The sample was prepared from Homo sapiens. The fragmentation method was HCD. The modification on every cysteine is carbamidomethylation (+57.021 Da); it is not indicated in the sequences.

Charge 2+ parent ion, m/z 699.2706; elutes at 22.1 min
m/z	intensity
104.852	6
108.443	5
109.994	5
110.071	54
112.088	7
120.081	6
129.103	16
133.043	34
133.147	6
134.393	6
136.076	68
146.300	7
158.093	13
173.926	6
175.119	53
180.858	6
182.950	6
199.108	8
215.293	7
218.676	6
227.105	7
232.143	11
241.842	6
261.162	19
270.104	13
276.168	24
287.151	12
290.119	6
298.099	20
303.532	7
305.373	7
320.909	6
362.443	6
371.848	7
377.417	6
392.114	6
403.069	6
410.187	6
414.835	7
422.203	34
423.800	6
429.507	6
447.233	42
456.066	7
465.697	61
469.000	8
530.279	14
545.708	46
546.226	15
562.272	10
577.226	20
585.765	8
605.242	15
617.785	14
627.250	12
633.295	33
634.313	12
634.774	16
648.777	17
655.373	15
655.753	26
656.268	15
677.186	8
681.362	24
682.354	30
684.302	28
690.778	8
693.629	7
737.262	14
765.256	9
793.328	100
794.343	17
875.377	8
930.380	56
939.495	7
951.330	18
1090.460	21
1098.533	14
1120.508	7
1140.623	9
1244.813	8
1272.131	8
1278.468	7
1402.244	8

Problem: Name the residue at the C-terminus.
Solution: The residue is arginine (R).

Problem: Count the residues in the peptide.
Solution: A total of 12 residues.

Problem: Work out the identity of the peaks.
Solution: {"y1+ +R": 175.119, "y2+ +G": 232.143, "y4+ +SQ": 447.233, "y6+ +AD": 633.295, "y7+ +C": 793.328, "y8+ +H": 930.380, "y8++": 465.697, "y9++ +C": 545.708, "y10++ +Y": 627.250, "y11++ +G": 655.753, "b6+": 765.256, "y1-NH3+": 158.093, "b3-H2O+": 290.119, "CH-CO internal": 270.104, "CH internal": 298.099, "imm(H)": 110.071, "imm(R-NH3)": 112.088, "imm(C(cam))": 133.043, "imm(Y)": 136.076}

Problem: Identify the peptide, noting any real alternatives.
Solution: SGYCHCADSQGR - near certain